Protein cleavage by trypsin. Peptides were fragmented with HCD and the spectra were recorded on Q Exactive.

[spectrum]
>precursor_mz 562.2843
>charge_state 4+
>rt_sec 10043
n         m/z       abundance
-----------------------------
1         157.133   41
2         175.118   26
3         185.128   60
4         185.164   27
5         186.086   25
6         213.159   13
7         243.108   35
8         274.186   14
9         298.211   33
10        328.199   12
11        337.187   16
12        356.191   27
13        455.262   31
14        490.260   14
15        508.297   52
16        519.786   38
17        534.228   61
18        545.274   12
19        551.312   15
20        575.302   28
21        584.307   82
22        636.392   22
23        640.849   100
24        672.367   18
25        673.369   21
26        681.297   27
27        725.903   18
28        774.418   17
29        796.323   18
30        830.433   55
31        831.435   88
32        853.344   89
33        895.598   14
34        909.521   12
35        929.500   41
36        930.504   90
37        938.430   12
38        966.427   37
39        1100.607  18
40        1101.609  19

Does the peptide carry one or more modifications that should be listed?
The answer is no.

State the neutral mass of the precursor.
A neutral mass of 2245.108 Da follows from (m/z − 1.00728) × 4.

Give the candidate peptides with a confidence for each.
RFDDFDGLLEESSVKPVHR (very strong)

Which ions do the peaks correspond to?
175.118: y(1); 455.262: y(8)(2+); 508.297: y(4); 519.786: y(9)(2+); 534.228: b(4); 575.302: y(10)-18(2+); 584.307: y(10)(2+); 636.392: y(5); 640.849: y(11)(2+); 681.297: b(5); 725.903: y(13)(2+); 796.323: b(6); 853.344: b(7); 909.521: y(8); 938.430: a(8); 966.427: b(8)